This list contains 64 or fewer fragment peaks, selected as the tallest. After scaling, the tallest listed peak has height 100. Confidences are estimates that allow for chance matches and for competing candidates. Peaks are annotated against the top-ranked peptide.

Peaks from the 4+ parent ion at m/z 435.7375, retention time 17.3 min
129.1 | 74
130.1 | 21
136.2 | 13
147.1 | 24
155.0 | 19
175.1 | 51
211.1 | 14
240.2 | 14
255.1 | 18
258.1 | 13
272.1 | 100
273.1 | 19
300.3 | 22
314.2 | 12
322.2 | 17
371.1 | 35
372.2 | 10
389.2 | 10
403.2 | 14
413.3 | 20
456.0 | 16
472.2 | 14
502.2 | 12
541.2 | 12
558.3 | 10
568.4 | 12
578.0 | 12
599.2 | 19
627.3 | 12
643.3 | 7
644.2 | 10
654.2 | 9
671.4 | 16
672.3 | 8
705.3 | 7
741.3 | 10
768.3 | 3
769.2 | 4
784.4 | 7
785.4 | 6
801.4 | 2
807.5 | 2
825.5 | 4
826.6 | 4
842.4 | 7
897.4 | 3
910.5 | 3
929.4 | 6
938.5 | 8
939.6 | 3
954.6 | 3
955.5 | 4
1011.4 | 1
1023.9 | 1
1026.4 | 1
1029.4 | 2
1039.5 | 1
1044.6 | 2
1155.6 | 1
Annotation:
y1	175.1
y2	272.1
y3	371.1
y4	472.2
b5	558.3
b6	671.4
b7	768.3
b8	825.5
b8++	413.3
b9	938.5
b10	1039.5
b11++	578.0
y2-NH3	255.1
y7-H2O	784.4
y8-H2O	897.4
y9-NH3	955.5
b5-NH3	541.2
b6-NH3	654.2
a6	643.3
y3 isotope	372.2
b6 isotope	672.3
b9 isotope	939.6
Ranking:
  KGEKDIPGLTDNTVPR - secure, 99%
Modifications: none
Theoretical neutral mass: 1738.9214 Da
Intensity explained: 45%
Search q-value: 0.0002

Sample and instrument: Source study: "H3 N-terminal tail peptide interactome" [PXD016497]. Sample from Xenopus laevis. Sample conditions: material: egg extract; extract: biotinylated H3.3 N-terminal tail peptide pull-down, streptavidin beads. The protease used was trypsin. MS2 spectra: HCD, acquired on Orbitrap Fusion. Fragment tolerance: 0.5 m/z.